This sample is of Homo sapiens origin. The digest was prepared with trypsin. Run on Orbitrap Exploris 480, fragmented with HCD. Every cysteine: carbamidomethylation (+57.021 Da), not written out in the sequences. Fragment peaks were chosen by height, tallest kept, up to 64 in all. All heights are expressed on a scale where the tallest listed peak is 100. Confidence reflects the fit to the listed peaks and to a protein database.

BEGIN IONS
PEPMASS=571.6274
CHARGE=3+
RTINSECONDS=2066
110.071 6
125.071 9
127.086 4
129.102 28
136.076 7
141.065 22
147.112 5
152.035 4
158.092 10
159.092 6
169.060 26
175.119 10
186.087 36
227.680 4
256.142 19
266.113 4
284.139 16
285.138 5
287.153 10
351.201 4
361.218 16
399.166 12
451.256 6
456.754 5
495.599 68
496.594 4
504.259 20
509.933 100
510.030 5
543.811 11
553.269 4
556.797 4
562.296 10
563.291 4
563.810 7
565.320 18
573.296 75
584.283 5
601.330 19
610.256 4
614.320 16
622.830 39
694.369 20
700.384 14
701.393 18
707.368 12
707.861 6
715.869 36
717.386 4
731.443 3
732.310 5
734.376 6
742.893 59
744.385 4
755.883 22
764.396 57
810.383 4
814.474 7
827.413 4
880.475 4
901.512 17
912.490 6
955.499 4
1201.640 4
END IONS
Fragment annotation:
175.119: y1 +R
361.218: y3 +SV
573.296: y5 +PD
287.153: y5++
701.393: y6 +K
351.201: y6++
814.474: y7 +L
901.512: y8 +S
451.256: y8++
565.320: y10++ +GK(+43.01)
622.830: y11++ +D
715.869: y12++ +W
764.396: y13++ +P
509.933: y13+++
186.087: b2 +AN
556.797: y10-NH3++
614.320: y11-NH3++
755.883: y13-NH3++
169.060: b2-NH3
266.113: b3-NH3
158.092: a2
256.142: int(PW-CO)
284.139: int(PW)
399.166: int(PWD)
159.092: Imm-W
Top candidate: ANPWDGK(+43.01)SLKPDSVR (85%); anything else (15%)
PTMs: carbamylation on K7
Molecular formula: C74H117N23O24
Theoretical neutral mass: 1711.8642 Da
Precursor mass error: -2.2 ppm
Share of listed intensity explained: 58%
Taxon: Homo sapiens
Neutral mass: 1711.860 Da
Order taken from the database: A1-N2, G6-K7, P11-D12, S13-V14